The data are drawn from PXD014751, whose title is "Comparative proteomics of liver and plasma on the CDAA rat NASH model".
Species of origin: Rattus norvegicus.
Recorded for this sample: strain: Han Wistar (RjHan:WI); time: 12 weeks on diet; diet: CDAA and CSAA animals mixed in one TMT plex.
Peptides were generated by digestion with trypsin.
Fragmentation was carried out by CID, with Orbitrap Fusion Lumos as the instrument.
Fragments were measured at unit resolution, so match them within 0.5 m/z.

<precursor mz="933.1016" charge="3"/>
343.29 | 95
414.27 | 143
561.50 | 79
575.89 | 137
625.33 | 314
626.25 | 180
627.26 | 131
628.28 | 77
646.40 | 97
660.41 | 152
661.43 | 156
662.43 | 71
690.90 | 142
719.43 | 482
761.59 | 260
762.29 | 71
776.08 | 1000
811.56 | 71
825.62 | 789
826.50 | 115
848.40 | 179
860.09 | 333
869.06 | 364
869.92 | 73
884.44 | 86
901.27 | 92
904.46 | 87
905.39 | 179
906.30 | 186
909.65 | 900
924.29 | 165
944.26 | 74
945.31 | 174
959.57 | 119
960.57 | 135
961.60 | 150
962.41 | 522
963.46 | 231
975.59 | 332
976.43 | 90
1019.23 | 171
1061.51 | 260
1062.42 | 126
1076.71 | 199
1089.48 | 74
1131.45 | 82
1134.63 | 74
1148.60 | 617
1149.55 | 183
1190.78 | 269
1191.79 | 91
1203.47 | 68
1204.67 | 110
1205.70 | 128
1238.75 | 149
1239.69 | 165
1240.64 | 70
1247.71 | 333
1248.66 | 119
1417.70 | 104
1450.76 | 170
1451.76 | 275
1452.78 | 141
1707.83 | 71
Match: [+229.1629]-YM[+15.9949]N[+0.9840]GHSDVVMGLVSVNSDDLNER [85%] or [+229.1629]-YMN[+0.9840]GHSDVVM[+15.9949]GLVSVNSDDLNER [5%]
Elemental formula: C113[13C]4H186N31[15N]O43S2
Calculated monoisotopic mass: 2796.2897 Da
Mass error: -2.4 ppm
Share of listed intensity explained: 62%
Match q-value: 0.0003
From protein: Cystathionine gamma-lyase (Cth, A0A0G2K3C5)
Species: Rattus norvegicus
Observed mass: 2796.283 Da
Residues whose order the peaks leave open: M2-V8, D19-L20, N21-R23
Peak annotations under the best match: 646.40 = y5 | 848.40 = y7 +SD | 962.41 = y8 +N | 1061.51 = y9 +V | 1148.60 = y10 +S | 1417.70 = y13 +GLV | 1203.47 = y22^2+ | 575.89 = b8^2+ | 625.33 = b9^2+ +V | 690.90 = b10^2+ +M | 719.43 = b11^2+ +G | 776.08 = b12^2+ +L | 825.62 = b13^2+ +V | 869.06 = b14^2+ +S | 1019.23 = b17^2+ +VNS | 1076.71 = b18^2+ +D | 1190.78 = b20^2+ +DL | 1131.45 = y10-17 | 860.09 = b14-18^2+ | 909.65 = b15-18^2+ | 1238.75 = b21-18^2+ | 1247.71 = y11 or b21^2+ | 963.46 = y8 M+1 | 1062.42 = y9 M+1 | 1149.55 = y10 M+1